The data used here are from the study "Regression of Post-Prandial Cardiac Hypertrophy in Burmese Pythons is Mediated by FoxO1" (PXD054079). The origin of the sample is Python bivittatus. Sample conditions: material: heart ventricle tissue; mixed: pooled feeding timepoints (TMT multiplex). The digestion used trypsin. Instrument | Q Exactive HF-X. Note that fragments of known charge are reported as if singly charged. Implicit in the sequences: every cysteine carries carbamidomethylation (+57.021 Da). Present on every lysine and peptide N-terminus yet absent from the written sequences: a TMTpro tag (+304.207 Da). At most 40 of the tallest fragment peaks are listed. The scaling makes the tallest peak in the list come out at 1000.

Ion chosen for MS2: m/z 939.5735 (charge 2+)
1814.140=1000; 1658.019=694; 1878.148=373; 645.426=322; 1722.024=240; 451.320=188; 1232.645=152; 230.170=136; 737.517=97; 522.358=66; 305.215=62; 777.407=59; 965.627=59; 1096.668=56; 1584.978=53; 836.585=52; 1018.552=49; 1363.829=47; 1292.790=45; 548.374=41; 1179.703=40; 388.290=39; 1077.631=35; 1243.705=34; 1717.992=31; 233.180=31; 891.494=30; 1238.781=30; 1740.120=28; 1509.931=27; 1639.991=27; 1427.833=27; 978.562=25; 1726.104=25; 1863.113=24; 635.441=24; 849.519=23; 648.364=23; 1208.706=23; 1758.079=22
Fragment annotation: y1 = 451.32, y2 = 522.36, y3 = 635.44, b1 = 737.52, b2 = 836.59, b3 = 965.63, b4 = 1096.67, b5 = 1243.71, b7 = 1427.83, y5-CH4SO = 849.52, y6-CH4SO = 978.56, y7-CH4SO = 1077.63, b5-CH4SO = 1179.70, b6-CH4SO = 1292.79, b7-CH4SO = 1363.83, precursor = 1878.15, tag ion = 305.22
Best hit: KVEMM[+15.9949]IAK [90%]
PTMs: oxidation on M5
Elemental formula: C65[13C]21H151N13[15N]6O21S2
Monoisotopic mass: 1877.1300 Da
Precursor mass error: +1.3 ppm
Explained intensity: 29%
Bonds covered: 7 of 7
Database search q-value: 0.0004
Organism: Python bivittatus